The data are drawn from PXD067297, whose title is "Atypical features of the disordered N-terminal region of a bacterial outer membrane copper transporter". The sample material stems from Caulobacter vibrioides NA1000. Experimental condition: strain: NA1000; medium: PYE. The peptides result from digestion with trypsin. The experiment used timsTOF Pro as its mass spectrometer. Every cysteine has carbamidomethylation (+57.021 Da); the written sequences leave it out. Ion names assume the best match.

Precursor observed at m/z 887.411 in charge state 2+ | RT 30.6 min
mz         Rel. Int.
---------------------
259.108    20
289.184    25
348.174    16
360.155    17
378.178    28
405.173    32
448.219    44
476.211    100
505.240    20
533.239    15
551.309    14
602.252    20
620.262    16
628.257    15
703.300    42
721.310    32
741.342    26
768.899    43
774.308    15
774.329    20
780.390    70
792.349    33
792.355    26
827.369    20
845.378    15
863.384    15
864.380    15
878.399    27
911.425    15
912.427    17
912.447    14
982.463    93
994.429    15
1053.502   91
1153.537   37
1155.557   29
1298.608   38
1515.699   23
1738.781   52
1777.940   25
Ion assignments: y3+ at 289.184, y5+ at 551.309, y7+ at 780.390, y8+ at 911.425, y9+ at 982.463, y10+ at 1053.502, y13+ at 1298.608, b4+ at 405.173, b5+ at 476.211, b6+ at 533.239, b7+ at 620.262, b8+ at 721.310, b9+ at 792.355, b10+ at 863.384, b11+ at 994.429, b7-H2O+ at 602.252, b8-H2O+ at 703.300, b9-H2O+ at 774.329, b10-H2O+ at 845.378, a5+ at 448.219, a6+ at 505.240, parent-H2O++ at 878.399, b10+ iso1 at 864.380, y8+ iso1 at 912.427
Peptide call: AADFAGSTAAMNDYVAAK, probability 0.99
Modifications: none | Formula: C76H116N20O27S | Explained intensity: 66% | Bonds covered: 10 of 17 | From protein: Quinolinate synthase (nadA, B8H2F3) | Taxon: Caulobacter vibrioides | Cleavage: one end was not made by the enzyme | Order not fixed by the main ion series: A1-F4, N12-D13, Y14-V15, A16-K18